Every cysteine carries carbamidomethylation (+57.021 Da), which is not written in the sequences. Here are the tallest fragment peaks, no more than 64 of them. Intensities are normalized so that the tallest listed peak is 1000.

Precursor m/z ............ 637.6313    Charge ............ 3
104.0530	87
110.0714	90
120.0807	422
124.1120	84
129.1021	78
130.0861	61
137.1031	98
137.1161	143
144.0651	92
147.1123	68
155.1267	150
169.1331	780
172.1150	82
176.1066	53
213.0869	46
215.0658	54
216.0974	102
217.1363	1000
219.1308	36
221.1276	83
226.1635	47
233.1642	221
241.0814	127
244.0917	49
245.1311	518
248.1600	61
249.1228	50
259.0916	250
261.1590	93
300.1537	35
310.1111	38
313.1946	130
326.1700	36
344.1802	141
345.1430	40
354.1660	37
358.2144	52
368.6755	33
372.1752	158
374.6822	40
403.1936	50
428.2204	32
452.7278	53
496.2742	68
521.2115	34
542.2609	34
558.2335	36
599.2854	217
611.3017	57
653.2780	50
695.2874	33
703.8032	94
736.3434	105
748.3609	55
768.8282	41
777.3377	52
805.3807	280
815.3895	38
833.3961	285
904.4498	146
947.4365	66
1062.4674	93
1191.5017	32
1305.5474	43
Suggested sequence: IMLFTNEDNPHGNDSAK[Label:13C(6)15N(2)] 0.99
Formula: C74[13C]6H123N21[15N]2O29S; Precursor mass error: +0.0 ppm; Share of listed intensity explained: 58%; Protein match: X-ray repair cross-complementing protein 6 (XRCC6, P12956); Order taken from the database: I1-M2
Assigned peaks: 104.0530: Imm-M, 110.0714: Imm-H, 120.0807: Imm-F, 137.1161: y1-H2O, 155.1267: y1, 216.0974: int. TN, 217.1363: a2, 221.1276: int. FT-CO, 226.1635: y2, 233.1642: int. LF-CO, 244.0917: int. NE, 245.1311: b2, 249.1228: int. FT, 261.1590: int. LF, 313.1946: y3, 358.2144: b3, 368.6755: y7++, 428.2204: y4, 521.2115: int. PHGND, 542.2609: y5, 599.2854: y6, 653.2780: y12++, 695.2874: y13-NH3++, 703.8032: y13++, 736.3434: y7, 768.8282: y14-NH3++, 777.3377: y14++, 815.3895: y8-H2O, 833.3961: y8, 947.4365: y9, 1062.4674: y10, 1191.5017: y11, 1305.5474: y12

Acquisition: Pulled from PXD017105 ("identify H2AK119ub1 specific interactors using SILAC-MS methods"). Organism: Homo sapiens. The sample was digested using trypsin. Spectra were recorded on Q Exactive using HCD fragmentation.